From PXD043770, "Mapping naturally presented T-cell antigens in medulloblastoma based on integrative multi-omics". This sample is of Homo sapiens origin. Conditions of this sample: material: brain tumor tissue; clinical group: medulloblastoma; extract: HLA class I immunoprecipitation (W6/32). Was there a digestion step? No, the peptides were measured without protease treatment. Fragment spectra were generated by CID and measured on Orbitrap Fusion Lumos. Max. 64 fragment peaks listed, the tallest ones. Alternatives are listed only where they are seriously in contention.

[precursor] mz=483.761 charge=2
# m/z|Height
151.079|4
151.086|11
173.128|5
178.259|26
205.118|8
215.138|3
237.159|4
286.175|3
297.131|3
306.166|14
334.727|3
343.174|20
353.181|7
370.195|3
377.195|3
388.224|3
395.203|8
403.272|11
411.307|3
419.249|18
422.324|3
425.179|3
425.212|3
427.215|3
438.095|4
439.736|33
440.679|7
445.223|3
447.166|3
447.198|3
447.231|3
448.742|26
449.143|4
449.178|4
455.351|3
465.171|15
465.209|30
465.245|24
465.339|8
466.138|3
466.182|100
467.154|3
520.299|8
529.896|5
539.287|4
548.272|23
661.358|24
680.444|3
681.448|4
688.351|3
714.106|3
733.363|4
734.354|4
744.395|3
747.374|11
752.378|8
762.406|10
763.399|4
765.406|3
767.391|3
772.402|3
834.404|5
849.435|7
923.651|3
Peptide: FLDATLTSV
Certainty: high, 98%
Mods: none
Bond coverage: 5 of 8
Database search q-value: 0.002
Protein: Membrane-bound transcription factor site-2 protease (MBTPS2, O43462)
Location: 475-483
Protein's organism: Homo sapiens
Observed mass: 965.507 Da
Peak identities: y2 (205.12), int. ATL (286.18), y3 (306.17), y4 (419.25), b4 (447.23), y5 (520.30), b5 (548.27), b6 (661.36), y7-H2O (688.35), b7-H2O (744.40), b7 (762.41), b8 (849.44)